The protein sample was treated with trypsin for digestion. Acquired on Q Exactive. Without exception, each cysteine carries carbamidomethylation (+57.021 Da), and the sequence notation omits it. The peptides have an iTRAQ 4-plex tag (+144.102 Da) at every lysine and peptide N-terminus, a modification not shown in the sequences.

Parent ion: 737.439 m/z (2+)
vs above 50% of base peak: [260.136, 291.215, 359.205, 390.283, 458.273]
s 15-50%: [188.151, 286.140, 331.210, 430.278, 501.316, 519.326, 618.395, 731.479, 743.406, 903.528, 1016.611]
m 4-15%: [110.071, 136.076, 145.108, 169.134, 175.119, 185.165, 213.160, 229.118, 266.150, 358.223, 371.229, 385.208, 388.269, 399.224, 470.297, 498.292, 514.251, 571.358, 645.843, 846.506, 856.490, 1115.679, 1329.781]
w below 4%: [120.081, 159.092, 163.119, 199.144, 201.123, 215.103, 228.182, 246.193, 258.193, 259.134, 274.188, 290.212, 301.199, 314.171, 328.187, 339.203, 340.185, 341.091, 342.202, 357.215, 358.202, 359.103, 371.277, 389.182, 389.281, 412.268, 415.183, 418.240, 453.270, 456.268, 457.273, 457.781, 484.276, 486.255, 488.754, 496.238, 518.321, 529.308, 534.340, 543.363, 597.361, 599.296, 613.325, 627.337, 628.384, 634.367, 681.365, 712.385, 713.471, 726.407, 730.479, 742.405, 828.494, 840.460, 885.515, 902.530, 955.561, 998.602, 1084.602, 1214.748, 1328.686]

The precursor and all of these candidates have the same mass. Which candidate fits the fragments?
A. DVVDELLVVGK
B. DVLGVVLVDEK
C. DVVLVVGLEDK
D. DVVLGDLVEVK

Candidate D: DVVLGDLVEVK.

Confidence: 99%
Matched peaks: 145.108 -> whole tag | 185.165 -> internal VL-CO | 199.144 -> internal VV | 201.123 -> internal DL-CO | 213.160 -> internal VL | 229.118 -> internal DL | 260.136 -> b1 | 274.188 -> y1-NH3 | 286.140 -> internal LGD | 291.215 -> y1 | 328.187 -> internal DLV | 331.210 -> a2 | 342.202 -> internal LVE | 359.205 -> b2 | 385.208 -> internal VLGD | 390.283 -> y2 | 399.224 -> internal LGDL | 430.278 -> a3 | 458.273 -> b3 | 501.316 -> y3-H2O | 519.326 -> y3 | 543.363 -> a4 | 571.358 -> b4 | 618.395 -> y4 | 628.384 -> b5 | 713.471 -> y5-H2O | 731.479 -> y5 | 743.406 -> b6 | 828.494 -> y6-H2O | 846.506 -> y6 | 856.490 -> b7 | 885.515 -> y7-H2O | 903.528 -> y7 | 955.561 -> b8 | 998.602 -> y8-H2O | 1016.611 -> y8 | 1084.602 -> b9 | 1115.679 -> y9 | 1214.748 -> y10